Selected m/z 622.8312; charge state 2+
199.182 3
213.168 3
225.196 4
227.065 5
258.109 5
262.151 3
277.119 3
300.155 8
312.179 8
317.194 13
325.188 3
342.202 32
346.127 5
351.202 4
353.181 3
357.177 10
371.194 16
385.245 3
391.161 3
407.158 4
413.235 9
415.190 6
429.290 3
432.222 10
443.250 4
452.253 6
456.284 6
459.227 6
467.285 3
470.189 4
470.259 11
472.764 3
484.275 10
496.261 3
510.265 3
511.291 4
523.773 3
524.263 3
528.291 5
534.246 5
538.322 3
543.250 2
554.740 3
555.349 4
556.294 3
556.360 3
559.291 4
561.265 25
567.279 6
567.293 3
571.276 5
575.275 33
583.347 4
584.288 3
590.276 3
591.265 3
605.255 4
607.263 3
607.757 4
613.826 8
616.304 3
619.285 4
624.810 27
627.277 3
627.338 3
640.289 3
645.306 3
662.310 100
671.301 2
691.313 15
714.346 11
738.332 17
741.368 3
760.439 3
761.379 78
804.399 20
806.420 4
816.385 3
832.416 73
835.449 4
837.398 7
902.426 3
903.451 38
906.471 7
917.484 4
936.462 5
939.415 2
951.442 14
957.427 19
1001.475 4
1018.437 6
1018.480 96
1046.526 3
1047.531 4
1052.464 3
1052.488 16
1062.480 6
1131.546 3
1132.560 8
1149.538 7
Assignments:
662.310 → y6
1018.480 → y10
761.379 → y7
832.416 → y8
903.451 → y9
342.202 → b3
561.265 → y5
371.194 → internal LDAA
317.194 → y3
484.275 → b5
357.177 → internal DAAV
432.222 → y4
413.235 → b4
300.155 → internal LDA
613.826 → p-H2O^2+
456.284 → a5
415.190 → y4-NH3
258.109 → internal DAA
346.127 → internal TED
555.349 → a6
583.347 → b6
199.182 → a2
1131.546 → y11
385.245 → a4
543.250 → y5-H2O
Proposed sequence: LLDAAVTEDAAR
Conf.: 99%
Other candidates: -
Modified residues: none | Calculated monoisotopic mass: 1243.6408 Da | Precursor mass error: +5.6 ppm | Intensity explained: 56% | Cleavages seen: 9 of 11 | Measured neutral mass: 1243.648 Da | Termini: one end was not made by the enzyme | Residues the ladder does not order: A10-R12

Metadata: The sample material stems from Adineta vaga. Sample details: material: whole animal soluble protein extract. The enzyme used for digestion was trypsin. Spectra from timsTOF Pro.